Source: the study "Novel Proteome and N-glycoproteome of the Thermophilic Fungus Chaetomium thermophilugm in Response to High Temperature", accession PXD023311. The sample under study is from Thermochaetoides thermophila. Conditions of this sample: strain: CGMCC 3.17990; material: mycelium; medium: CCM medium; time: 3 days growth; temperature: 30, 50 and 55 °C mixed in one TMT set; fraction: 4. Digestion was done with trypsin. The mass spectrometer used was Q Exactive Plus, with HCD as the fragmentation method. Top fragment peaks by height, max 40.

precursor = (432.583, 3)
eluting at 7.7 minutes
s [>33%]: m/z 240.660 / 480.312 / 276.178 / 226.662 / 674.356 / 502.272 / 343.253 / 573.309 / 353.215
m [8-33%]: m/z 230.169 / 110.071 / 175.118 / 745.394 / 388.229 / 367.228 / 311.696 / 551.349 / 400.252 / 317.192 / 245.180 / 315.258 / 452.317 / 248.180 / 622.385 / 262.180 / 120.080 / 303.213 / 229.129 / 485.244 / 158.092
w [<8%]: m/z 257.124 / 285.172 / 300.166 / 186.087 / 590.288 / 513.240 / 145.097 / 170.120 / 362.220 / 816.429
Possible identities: {"[+229.1629]-LHAATANAAAR": 0.99}
Modifications: a TMT 6/10/11-plex tag on the N-terminus
Molecular formula: C52[13C]4H95N18[15N]O16
Theoretical neutral mass: 1294.7309 Da
Explained intensity: 80%
Bonds covered: 9 of 10
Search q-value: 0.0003
Precursor neutral mass: 1294.727 Da
Explained peaks: immonium H 110.071; y1-NH3 158.092; y1 175.118; int(AN) 186.087; y2-NH3 229.129; tag ion 230.169; b2++ 240.660; int(ANA) 257.124; b3++ 276.178; y3-NH3 300.166; b4++ 311.696; a1 315.258; y3 317.192; b1 343.253; b5-H2O++ 353.215; b5++ 362.220; y4 388.229; a2 452.317; b2 480.312; y5-NH3 485.244; y5 502.272; b3 551.349; y6 573.309; b4 622.385; y7 674.356; y8 745.394; y9 816.429